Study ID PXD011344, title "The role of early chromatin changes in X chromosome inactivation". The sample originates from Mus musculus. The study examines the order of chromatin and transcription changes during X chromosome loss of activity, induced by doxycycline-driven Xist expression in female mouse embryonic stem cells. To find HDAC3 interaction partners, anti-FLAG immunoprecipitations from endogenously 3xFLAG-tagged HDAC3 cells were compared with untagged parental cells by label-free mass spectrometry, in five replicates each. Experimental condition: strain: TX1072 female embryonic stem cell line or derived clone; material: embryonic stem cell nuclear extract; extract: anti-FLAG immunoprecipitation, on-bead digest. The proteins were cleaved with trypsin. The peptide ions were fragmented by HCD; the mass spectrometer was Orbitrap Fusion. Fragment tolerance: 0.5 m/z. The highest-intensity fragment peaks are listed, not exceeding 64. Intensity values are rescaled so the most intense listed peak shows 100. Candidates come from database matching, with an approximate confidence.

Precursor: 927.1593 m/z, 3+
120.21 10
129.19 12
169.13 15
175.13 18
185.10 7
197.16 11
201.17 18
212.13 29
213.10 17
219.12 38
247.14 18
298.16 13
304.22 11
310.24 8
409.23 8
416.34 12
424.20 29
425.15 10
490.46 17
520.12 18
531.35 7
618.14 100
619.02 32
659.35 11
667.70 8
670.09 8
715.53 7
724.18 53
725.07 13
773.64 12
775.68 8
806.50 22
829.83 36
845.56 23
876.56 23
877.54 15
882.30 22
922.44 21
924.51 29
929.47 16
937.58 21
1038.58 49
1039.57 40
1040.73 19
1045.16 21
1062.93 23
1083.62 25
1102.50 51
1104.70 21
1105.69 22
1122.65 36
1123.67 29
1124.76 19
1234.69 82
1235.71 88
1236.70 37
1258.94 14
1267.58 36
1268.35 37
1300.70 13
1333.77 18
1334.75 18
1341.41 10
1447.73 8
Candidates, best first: {"VFGPTIVAHTVPNPDPVTMFQDIKR": "99%"}
Chemical formula: C127H199N33O35S
Monoisotopic mass: 2778.4527 Da
Mass error: +1.2 ppm
Matched intensity: 51%
Bonds covered: 14 of 24
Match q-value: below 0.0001
Residues whose order the peaks leave open: V1-F2, T5-H9, T10-V11, P12-N13, P14-D15, P16-V17, I23-K24
Peak assignments:
y10++	618.14
y10	1234.69
y12++	724.18
y8	1038.58
y8 isotope	1039.57
a2	219.12
y14++	829.83
b11	1122.65
y23++	1267.58
b11 isotope	1123.67
y6	806.50
b11-H2O	1104.70
y7	937.58
b9 or b18++	922.44
b4++	201.17
y1	175.13
b2	247.14
b13 isotope	1334.75
y8++	520.12
b13	1333.77
y16++	929.47
y3	416.34
b15++	773.64
y5	659.35
b3	304.22
imm. F	120.21
b13++	667.70
y4	531.35